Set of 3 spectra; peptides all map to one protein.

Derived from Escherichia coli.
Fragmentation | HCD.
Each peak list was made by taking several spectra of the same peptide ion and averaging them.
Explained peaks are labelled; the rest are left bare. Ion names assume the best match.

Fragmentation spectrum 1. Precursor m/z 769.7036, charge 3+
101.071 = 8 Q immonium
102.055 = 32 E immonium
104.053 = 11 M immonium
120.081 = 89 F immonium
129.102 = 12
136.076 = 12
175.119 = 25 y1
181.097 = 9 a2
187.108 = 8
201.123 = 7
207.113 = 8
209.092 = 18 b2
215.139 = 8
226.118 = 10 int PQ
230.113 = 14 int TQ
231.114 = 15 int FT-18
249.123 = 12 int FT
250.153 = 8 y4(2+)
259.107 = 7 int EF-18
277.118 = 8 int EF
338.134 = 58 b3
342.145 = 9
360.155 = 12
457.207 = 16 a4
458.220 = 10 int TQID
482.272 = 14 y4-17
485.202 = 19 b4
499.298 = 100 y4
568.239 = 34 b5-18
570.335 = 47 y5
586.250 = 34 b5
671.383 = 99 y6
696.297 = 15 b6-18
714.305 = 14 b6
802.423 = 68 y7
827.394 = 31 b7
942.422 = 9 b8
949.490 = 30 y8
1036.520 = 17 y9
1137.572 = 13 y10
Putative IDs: {"Q[-17.0265]PEFTQIDVETSFMTAPQVR": "near certain, 99%"}

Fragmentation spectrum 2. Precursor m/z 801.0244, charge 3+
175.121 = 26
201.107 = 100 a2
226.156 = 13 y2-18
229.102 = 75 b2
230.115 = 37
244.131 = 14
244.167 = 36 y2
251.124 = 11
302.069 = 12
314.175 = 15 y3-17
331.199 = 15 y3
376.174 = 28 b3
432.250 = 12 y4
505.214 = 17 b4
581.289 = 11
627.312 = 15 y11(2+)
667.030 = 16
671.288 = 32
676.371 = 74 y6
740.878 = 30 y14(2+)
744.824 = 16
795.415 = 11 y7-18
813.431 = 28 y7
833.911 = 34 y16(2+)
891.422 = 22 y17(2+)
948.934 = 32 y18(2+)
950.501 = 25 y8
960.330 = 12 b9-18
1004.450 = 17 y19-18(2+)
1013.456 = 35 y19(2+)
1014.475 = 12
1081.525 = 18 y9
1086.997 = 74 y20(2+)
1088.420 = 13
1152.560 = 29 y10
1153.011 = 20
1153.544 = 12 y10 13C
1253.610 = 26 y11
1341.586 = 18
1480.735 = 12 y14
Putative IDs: {"PMFEDDGEGGLTAMHHPFTSPK": "near certain, 99%"}

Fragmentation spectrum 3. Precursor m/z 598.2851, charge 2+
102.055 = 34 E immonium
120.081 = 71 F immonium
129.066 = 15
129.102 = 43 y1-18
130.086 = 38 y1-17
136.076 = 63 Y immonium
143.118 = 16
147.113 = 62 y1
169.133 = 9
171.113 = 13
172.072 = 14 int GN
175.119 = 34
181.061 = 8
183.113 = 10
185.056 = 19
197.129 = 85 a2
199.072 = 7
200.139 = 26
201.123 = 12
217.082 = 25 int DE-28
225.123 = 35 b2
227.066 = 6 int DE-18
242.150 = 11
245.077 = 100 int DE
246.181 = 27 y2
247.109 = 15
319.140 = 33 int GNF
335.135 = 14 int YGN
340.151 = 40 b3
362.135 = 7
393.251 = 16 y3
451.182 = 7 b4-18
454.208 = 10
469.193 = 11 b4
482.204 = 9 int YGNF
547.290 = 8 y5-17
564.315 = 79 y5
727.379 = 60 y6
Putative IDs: {"Q[-17.0265]IDEYGNFVK": "near certain, 99%"}

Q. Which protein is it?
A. Aspartate--tRNA ligase (aspS, P21889).

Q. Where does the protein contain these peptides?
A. QPEFTQIDVETSFMTAPQVR (226-245), QIDEYGNFVK (333-342), PMFEDDGEGGLTAMHHPFTSPK (434-455).

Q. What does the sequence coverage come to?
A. Sequence coverage: 52/590 residues, 9%.